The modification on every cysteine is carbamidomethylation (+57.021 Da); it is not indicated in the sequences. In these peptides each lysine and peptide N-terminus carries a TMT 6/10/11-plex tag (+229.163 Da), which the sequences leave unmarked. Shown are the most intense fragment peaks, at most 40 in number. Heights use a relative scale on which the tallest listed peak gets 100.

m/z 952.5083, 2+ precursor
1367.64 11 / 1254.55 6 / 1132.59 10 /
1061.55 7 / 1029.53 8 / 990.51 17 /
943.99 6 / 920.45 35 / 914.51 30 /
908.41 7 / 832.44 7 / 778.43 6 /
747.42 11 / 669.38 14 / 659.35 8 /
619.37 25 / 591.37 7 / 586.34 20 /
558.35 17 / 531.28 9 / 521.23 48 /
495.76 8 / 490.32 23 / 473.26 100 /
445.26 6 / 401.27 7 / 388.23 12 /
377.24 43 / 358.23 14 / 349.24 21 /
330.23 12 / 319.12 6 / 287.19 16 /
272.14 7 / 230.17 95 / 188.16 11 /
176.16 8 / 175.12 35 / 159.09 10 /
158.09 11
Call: FLEQQN[Deamidated]AALAAEVNR [firm]
Formula: C80[13C]4H135N22[15N]O27 | Calculated mass: 1903.0002 Da | Precursor mass error: +1.0 ppm | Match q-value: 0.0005 | Species: Mus musculus | Observed mass: 1903.002 Da | Residues whose order the peaks leave open: A10-E12, V13-N14
Fragment assignments: 175.12 (y1) | 388.23 (y3) | 659.35 (y6) | 914.51 (y9) | 1029.53 (y10) | 377.24 (b1) | 490.32 (b2) | 619.37 (b3) | 747.42 (b4) | 990.51 (b6) | 1061.55 (b7) | 1132.59 (b8) | 158.09 (y1-NH3) | 272.14 (y2-NH3) | 349.24 (a1) | 591.37 (a3) | 943.99 (precursor-NH3++) | 230.17 (cleaved tag)

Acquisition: Species sampled: Mus musculus. Experimental condition: strain: C57BL/6 background; material: tibialis anterior muscle; health: mixed: healthy and Duchenne muscular dystrophy models; multiplexed genotypes: wild type, mdx, mdx52 (3 mice each); fraction: IEF fraction 22. Digestion enzyme: trypsin. MS instrument: Q Exactive | fragmentation: HCD.